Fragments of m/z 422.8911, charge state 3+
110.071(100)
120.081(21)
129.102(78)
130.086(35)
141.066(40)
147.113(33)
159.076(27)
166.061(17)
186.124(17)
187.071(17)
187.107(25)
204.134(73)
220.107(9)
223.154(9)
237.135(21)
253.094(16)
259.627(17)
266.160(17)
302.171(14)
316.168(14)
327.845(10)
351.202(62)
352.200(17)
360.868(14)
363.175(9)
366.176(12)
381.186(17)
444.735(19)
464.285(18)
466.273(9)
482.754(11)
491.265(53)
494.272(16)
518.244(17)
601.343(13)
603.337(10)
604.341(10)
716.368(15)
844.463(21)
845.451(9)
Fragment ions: immonium H = 110.07 | immonium F = 120.08 | y1-H2O = 129.10 | y1-NH3 = 130.09 | y1 = 147.11 | a2 = 159.08 | y2-H2O = 186.12 | b2 = 187.07 | y2-NH3 = 187.11 | y2 = 204.13 | internal-VH = 237.14 | internal-DH = 253.09 | internal-HK = 266.16 | y8^3+ = 327.85 | y3 = 351.20 | y9^3+ = 360.87 | internal-DHI = 366.18 | internal-HKD = 381.19 | y4 = 464.29 | y8-NH3^2+ = 482.75 | y8^2+ = 491.27 | internal-KDHI = 494.27 | internal-HKDH = 518.24 | y5 = 601.34 | y6 = 716.37 | y7 = 844.46
Proposed peptide: ADVHKDHIFGK
Confidence: 0.99
Competing matches: n/a
Modifications: none
Intensity explained: 79%
Backbone bonds with an ion: 9 of 10
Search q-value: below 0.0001
From protein: RP-L5e (MEDL_49987, A0A8S3U208)
Position in protein: 94-104
Organism: Mytilus edulis
Observed mass: 1265.651 Da

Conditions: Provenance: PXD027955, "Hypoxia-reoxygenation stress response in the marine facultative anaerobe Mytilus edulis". The sample material stems from Mytilus edulis. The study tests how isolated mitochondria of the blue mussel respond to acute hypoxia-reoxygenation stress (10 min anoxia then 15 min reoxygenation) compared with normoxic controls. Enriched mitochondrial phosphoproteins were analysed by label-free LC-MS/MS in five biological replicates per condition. Sample conditions: material: digestive gland mitochondria; extract: phosphoprotein enrichment; treatment: hypoxia-reoxygenation (10 min anoxia, 15 min reoxygenation). For digestion, trypsin was used. Instrument for these spectra: Q Exactive.